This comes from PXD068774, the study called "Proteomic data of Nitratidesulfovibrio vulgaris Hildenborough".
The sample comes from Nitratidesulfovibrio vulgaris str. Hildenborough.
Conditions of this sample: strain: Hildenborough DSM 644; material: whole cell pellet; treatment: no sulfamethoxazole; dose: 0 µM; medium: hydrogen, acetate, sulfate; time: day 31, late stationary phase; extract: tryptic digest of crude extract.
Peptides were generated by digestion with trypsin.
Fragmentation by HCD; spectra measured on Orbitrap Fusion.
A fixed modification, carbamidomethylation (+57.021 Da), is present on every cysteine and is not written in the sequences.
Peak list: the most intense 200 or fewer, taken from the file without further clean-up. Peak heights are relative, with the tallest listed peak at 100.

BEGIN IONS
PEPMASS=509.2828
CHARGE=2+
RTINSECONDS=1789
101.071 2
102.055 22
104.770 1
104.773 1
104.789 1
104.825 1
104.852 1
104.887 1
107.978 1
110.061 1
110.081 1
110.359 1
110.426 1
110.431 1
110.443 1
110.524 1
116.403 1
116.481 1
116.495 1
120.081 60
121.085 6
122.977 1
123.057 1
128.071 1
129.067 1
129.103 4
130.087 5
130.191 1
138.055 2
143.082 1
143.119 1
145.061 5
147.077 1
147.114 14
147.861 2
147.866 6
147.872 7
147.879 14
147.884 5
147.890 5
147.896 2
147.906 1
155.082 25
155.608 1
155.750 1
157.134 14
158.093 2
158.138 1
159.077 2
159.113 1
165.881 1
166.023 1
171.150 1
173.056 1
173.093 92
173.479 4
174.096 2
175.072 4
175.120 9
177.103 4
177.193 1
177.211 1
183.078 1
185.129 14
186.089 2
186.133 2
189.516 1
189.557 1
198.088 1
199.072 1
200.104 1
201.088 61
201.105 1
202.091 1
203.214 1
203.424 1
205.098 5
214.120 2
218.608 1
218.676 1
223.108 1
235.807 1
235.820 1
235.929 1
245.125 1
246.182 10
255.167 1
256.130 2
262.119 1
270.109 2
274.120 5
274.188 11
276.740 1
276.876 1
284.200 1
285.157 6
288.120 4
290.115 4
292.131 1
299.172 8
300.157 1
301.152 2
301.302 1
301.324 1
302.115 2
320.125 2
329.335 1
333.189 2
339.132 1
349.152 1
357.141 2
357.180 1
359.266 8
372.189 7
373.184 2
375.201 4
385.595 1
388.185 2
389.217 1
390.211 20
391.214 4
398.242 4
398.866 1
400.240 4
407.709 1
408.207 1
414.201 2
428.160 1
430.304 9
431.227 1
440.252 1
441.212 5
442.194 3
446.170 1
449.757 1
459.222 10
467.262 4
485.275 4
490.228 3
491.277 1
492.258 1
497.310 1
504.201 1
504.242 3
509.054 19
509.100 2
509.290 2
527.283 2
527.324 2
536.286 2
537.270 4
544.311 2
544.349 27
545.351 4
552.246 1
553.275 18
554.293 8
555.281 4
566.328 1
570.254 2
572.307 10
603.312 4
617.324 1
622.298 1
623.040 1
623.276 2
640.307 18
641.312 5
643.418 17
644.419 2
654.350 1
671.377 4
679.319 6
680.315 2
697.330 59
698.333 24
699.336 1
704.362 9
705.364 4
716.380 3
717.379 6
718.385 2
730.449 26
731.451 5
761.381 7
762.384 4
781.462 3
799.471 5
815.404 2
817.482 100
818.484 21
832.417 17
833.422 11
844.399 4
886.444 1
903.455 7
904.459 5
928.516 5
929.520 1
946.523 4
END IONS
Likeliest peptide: AESSVNALVK
Estimated probability: 99%
Precursor error: +0.8 ppm
Explained intensity: 46%
Backbone bonds with an ion: 9 of 9
Protein: PBS lyase HEAT domain protein repeat-containing protein (DVU_2077, Q72AC0)
Position in protein: 185-194
Organism: Nitratidesulfovibrio vulgaris
Stretches of unproven order: none
Fragment matches:
E immonium	102.06
y1-H2O+	129.10
y1-NH3+	130.09
int SS-CO	147.08
y1+	147.11
int AL-CO	157.13
int NA-CO	158.09
int AL-CO 13C	158.14
a2+	173.09
a2+ 13C	174.10
int SS	175.07
b2-H2O+	183.08
int AL	185.13
int NA	186.09
int AL 13C	186.13
b2+	201.09
b2+ 13C	202.09
int VN	214.12
y2+	246.18
b3-H2O+	270.11
int ALV	284.20
int VNA	285.16
b3+	288.12
int NAL	299.17
int SVN	301.15
b4-H2O+	357.14
y3+	359.27
int SVNA	372.19
int SSVN	388.19
int VNAL	398.24
y8-H2O++	400.24
y4+	430.30
y5-NH3+	527.32
y5+	544.35
y5+ 13C	545.35
b6-H2O+	570.25
y6+	643.42
y6+ 13C	644.42
y7+	730.45
y7+ 13C	731.45
y8-H2O+	799.47
y8+	817.48
y8+ 13C	818.48
y9-H2O+	928.52
y9-H2O+ 13C	929.52
y9+	946.52